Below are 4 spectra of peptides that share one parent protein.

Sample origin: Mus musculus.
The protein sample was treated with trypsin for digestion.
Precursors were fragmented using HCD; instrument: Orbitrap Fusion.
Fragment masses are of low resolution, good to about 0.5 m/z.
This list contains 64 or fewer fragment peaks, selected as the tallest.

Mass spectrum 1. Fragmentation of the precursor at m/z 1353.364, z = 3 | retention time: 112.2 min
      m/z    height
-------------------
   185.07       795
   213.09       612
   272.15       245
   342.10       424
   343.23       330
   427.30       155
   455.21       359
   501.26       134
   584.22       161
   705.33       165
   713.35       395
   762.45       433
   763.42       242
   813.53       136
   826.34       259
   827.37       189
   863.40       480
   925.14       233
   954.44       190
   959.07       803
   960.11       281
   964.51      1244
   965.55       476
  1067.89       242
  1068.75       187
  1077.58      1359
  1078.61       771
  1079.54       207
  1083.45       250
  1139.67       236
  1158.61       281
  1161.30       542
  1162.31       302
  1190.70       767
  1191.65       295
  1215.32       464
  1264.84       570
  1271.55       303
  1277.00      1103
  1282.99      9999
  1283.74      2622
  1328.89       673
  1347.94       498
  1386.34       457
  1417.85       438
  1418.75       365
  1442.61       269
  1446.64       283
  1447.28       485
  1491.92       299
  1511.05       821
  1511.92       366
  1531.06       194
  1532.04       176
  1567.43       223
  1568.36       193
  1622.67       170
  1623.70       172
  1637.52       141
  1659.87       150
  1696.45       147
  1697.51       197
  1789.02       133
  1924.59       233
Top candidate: IVPDEIEEIKETLIDWCDEKELNLILTTGGTGFAPR
Posterior probability: 99%
Peaks accounted for: 213.09: b2 | 272.15: y2 | 762.45: y8 | 763.42: y8 13C | 863.40: y9 | 959.07: y18++ | 964.51: y10 | 965.55: y10 13C | 1077.58: y11 | 1078.61: y11 13C | 1161.30: y21++ | 1190.70: y12 | 1191.65: y12 13C | 1264.84: b21++ | 1277.00: y34-H2O+++ or y34-NH3+++ | 1282.99: y34+++ | 1417.85: y14 | 1418.75: y14 13C | 1446.64: y26++ | 1511.05: y27++ | 1567.43: y28++

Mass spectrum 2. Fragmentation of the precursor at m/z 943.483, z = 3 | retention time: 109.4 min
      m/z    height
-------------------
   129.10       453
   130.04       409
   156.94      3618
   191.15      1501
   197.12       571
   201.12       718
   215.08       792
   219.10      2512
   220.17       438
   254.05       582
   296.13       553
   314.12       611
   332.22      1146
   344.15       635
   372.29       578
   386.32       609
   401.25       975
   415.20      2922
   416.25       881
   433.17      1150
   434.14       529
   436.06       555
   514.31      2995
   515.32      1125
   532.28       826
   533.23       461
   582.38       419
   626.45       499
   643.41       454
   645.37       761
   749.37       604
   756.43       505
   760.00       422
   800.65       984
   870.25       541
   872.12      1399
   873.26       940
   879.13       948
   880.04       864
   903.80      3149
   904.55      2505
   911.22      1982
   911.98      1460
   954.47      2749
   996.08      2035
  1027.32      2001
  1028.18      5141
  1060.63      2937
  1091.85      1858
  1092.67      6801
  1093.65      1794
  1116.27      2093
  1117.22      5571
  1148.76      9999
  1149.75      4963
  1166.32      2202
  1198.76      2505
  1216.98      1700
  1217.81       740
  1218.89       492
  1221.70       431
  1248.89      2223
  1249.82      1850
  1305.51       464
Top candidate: AFITVLEM(+15.99)TPVLGTEIINYRDGM(+15.99)GR
Posterior probability: 99%
Peaks accounted for: 156.94: y1-H2O | 191.15: a2 | 201.12: b2-H2O | 215.08: y2-NH3 | 219.10: b2 | 314.12: b3-H2O | 332.22: b3 | 415.20: b4-H2O | 416.25: b4-H2O 13C | 433.17: b4 | 514.31: b5-H2O | 515.32: b5-H2O 13C | 532.28: b5 | 645.37: b6 | 749.37: y13++ | 756.43: b7-H2O | 870.25: y7 | 903.80: y16++ | 954.47: y17++ | 1028.18: y18++ | 1092.67: y19++ | 1148.76: y20++ | 1198.76: y21++ | 1216.98: b22-H2O++ or b22-NH3++ | 1248.89: y22++

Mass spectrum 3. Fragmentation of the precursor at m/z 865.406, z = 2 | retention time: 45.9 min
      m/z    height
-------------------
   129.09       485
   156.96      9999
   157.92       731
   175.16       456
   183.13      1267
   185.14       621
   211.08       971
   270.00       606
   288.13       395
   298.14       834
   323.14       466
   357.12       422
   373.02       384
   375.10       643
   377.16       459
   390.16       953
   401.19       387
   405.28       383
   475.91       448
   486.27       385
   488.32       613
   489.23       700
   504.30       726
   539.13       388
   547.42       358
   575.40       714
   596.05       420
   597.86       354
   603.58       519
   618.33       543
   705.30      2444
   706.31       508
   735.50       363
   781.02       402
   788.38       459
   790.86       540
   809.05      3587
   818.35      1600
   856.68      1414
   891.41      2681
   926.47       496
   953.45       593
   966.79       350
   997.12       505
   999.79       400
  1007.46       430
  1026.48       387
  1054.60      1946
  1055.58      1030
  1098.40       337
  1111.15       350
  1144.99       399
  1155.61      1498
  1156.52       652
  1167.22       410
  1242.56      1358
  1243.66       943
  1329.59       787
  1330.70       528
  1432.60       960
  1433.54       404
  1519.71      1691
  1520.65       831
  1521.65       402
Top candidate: LPSCSSTYSVSEVQSR
Posterior probability: 99%
Peaks accounted for: 156.96: y1-H2O | 175.16: y1 | 183.13: a2 | 211.08: b2 | 298.14: b3 | 390.16: y3 | 401.19: b4 | 488.32: b5 | 489.23: y4 | 618.33: y5 | 705.30: y6 | 706.31: y6 13C | 809.05: y15++ | 856.68: p-H2O++ | 891.41: y8 | 926.47: b9 | 1007.46: b10-H2O | 1054.60: y9 | 1055.58: y9 13C | 1155.61: y10 | 1156.52: y10 13C | 1242.56: y11 | 1243.66: y11 13C | 1329.59: y12 | 1330.70: y12 13C | 1432.60: y13 | 1433.54: y13 13C | 1519.71: y14 | 1520.65: y14 13C

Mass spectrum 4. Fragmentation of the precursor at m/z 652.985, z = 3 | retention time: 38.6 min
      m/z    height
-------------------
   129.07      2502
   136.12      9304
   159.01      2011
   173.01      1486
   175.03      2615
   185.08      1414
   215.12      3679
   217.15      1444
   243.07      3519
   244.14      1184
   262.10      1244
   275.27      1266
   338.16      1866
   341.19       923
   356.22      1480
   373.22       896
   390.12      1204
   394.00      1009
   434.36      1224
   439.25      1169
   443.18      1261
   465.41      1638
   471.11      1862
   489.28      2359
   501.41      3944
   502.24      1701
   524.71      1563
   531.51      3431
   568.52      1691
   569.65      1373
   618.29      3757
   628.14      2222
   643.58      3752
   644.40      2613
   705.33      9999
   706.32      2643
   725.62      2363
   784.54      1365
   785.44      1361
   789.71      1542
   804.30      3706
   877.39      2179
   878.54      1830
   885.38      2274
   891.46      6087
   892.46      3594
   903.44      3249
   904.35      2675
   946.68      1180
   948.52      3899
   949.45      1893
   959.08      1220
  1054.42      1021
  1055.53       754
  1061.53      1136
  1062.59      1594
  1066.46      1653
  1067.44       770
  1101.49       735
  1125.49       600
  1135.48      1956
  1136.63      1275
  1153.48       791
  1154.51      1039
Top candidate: ARLPSCSSTYSVSEVQSR
Posterior probability: 99%
Peaks accounted for: 136.12: imm. Y | 175.03: y1 | 262.10: y2 | 341.19: b3 | 390.12: y3 | 443.18: b9-H2O++ | 489.28: y4 | 524.71: b10-H2O++ | 618.29: y5 | 705.33: y6 | 706.32: y6 13C | 784.54: b15++ | 804.30: y7 | 885.38: b9-H2O | 891.46: y8 | 892.46: y8 13C | 903.44: b9 | 1054.42: y9 | 1055.53: y9 13C | 1066.46: b10 | 1067.44: b10 13C | 1125.49: a11 | 1135.48: b11-H2O | 1136.63: b11-H2O 13C | 1153.48: b11

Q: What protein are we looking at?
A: Gephyrin (Gphn, Q8BUV3).

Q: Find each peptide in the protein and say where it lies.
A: IVPDEIEEIKETLIDWCDEKELNLILTTGGTGFAPR (58-93), ARLPSCSSTYSVSEVQSR (308-325), LPSCSSTYSVSEVQSR (310-325), AFITVLEMTPVLGTEIINYRDGMGR (362-386).

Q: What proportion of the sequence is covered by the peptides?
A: 10% coverage, from 79 of 769 residues.